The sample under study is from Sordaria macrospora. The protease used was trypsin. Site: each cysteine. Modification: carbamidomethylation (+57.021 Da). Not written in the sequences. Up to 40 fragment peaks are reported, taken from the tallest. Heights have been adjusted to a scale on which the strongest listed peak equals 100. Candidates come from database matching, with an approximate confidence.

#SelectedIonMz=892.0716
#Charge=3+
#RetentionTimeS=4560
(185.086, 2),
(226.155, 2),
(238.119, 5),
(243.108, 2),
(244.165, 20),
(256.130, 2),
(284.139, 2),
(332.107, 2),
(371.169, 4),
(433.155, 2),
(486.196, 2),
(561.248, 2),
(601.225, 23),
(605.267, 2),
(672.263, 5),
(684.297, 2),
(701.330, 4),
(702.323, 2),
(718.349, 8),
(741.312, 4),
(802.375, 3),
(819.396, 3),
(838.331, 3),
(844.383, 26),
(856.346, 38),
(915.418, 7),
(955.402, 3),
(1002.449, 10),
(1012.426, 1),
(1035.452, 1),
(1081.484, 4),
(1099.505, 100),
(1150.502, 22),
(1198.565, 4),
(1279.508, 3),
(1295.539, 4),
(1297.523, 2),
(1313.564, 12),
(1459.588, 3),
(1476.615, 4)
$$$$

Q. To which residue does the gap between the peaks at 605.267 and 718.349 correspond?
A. For a gap of 113.082, the match is leucine or isoleucine (L/I), with residue mass 113.084.

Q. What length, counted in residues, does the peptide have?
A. 24 residues.

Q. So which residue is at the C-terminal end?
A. Lysine (K).

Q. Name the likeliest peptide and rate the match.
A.
  NAGFTNITSEDYYVPSAPWSDDPK | 0.99

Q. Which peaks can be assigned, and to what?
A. y2-H2O = 226.155; internal-PSA-H2O = 238.119; b3 = 243.108; y2 = 244.165; internal-PSA = 256.130; internal-PW = 284.139; internal-SED = 332.107; internal-PWS = 371.169; internal-TSED = 433.155; internal-PWSD = 486.196; y5 = 561.248; internal-PWSDD = 601.225; b6 = 605.267; b7-NH3 = 701.330; b7 = 718.349; b8-NH3 = 802.375; b8 = 819.396; y7 = 844.383; y8 = 915.418; y9 = 1002.449; y18 2+ = 1035.452; y10-H2O = 1081.484; y10 = 1099.505; b11 = 1150.502; y11 = 1198.565; b12-H2O = 1295.539; b12 = 1313.564; b13-NH3 = 1459.588; b13 = 1476.615